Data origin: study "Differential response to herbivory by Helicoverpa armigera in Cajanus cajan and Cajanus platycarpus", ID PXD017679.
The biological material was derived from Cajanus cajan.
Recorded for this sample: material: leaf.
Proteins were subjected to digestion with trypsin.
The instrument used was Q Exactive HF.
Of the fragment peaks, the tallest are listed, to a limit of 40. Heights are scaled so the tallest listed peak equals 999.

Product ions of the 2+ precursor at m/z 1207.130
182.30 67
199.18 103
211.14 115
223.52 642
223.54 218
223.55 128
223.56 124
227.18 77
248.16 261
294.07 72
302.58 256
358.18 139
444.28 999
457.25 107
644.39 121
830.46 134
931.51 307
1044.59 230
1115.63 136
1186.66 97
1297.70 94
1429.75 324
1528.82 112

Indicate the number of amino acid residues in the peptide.
A total of 23 residues.

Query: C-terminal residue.
Lysine, K.

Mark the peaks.
y4 444.28, y14 1429.75, y9 931.51, y2 248.16, y10 1044.59, int PLM(+15.99) 358.18, y11 1115.63, y8 830.46, y6 644.39, int PL 211.14, y15 1528.82, int PLM(+15.99)V 457.25, a2 199.18, y12 1186.66, y13-NH3 1297.70, b2 227.18

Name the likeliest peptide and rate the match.
LLEGDPLM(+15.99)VDQAALTGESLPVTK
Estimated probability: 0.99

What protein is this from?
Plasma membrane ATPase (KK1_016906, A0A151T5S5), residues 154 to 176.

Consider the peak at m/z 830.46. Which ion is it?
The ion observed at m/z 830.46 is y8. It represents the last 8 residues (GESLPVTK), charge 1+.